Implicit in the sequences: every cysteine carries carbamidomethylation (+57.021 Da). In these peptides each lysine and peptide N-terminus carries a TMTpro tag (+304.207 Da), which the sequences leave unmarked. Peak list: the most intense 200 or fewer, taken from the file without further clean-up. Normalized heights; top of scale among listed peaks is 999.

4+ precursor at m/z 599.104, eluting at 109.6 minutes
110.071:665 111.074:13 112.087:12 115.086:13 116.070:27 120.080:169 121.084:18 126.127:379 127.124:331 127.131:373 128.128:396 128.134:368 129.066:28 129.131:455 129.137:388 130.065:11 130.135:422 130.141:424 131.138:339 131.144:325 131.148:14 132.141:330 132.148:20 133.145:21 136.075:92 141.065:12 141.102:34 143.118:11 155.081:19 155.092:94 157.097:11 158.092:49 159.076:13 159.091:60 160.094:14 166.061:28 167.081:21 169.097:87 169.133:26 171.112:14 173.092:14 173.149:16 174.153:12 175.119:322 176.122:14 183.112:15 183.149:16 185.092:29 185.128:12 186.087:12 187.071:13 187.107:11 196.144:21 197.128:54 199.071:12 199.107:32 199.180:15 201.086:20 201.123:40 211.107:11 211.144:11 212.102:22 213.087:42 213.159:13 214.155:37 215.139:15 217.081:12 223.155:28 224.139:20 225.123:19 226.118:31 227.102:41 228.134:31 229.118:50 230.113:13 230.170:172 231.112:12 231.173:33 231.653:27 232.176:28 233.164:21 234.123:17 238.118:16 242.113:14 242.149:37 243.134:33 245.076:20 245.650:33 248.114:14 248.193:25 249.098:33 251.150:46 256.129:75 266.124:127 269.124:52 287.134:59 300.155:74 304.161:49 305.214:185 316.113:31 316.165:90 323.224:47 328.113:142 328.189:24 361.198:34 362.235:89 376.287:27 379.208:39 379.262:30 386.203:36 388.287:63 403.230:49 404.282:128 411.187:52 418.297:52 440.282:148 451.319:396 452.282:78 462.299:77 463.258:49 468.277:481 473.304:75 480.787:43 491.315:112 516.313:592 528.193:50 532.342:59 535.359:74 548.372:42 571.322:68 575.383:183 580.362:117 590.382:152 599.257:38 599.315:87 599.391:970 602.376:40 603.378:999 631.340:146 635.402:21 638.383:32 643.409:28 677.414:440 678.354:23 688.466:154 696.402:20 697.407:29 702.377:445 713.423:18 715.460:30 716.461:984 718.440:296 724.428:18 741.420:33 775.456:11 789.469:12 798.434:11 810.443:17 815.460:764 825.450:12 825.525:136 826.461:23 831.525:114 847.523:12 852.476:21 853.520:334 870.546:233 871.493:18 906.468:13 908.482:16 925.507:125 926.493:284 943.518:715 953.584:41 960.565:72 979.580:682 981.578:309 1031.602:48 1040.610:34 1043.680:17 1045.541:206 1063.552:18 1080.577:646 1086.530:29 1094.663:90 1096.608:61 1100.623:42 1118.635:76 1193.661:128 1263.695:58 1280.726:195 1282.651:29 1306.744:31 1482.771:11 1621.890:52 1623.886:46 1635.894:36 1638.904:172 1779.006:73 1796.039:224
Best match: VSVQLEASPAFLAVPEK [0.99]
Mods: only the fixed ones
Chemical formula: C98[13C]14H183N21[15N]4O31
Calculated monoisotopic mass: 2392.3863 Da
Share of listed intensity explained: 31%
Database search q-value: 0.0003
Organism: Bos taurus
Observed mass: 2392.387 Da
Explained peaks:
reporter ion: 129.131
y3: 677.414
reporter ion: 130.141
reporter ion: 130.135
reporter ion: 128.128
y1: 451.319
reporter ion: 129.137
reporter ion: 126.127
reporter ion: 127.131
reporter ion: 128.134
reporter ion: 131.138
reporter ion: 127.124
reporter ion: 132.141
reporter ion: 131.144
b4: 718.440
b15-18: 1796.039
whole tag: 305.214
immonium F: 120.080
b3: 590.382
b1: 404.282
y2: 580.362
b5: 831.525
b2: 491.315
b8: 1118.635
b2-18: 473.304
b6: 960.565
b7: 1031.602
b8-18: 1100.623
y9^2+: 638.383
a1: 376.287
reporter ion: 133.145
reporter ion: 132.148
immonium F iso1: 121.084
reporter ion: 131.148
y5: 847.523

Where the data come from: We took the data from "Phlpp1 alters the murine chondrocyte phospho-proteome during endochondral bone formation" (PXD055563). Source species: Mus musculus. Recorded for this sample: material: chondrocytes; extract: total protein (unenriched); fraction: 10. Digestion protease: trypsin. Spectrometer: Orbitrap Fusion Lumos.